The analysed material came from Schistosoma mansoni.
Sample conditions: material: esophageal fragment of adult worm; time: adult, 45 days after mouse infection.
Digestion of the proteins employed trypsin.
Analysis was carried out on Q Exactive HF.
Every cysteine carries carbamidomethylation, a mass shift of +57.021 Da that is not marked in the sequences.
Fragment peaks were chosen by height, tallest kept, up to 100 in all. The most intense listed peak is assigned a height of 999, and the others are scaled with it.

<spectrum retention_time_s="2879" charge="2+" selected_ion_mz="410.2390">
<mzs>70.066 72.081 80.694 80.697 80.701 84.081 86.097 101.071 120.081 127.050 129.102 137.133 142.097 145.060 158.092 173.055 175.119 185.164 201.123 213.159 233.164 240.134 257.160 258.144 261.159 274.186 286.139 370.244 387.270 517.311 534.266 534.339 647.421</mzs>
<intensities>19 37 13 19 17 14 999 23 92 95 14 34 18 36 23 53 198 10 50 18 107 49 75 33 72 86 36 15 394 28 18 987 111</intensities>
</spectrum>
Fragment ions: 175.119 is y1; 274.186 is y2; 387.270 is y3; 534.339 is y4; 647.421 is y5; 173.055 is b2; 286.139 is b3; 158.092 is y1-NH3; 257.160 is y2-NH3; 370.244 is y3-NH3; 517.311 is y4-NH3; 145.060 is a2; 258.144 is a3; 185.164 is int IV-CO; 213.159 is int IV; 233.164 is int IF-CO; 261.159 is int IF; 72.081 is V immonium; 86.097 is L/I immonium; 120.081 is F immonium
Interpretation: GDIFIVR (very strong)
Modifications: none
Monoisotopic mass: 818.4650 Da
Error: -1.9 ppm
Share of listed intensity explained: 90%
Source protein: vesicle-fusing ATPase (G4M0P7)
Organism: Schistosoma mansoni
Measured neutral mass: 818.463 Da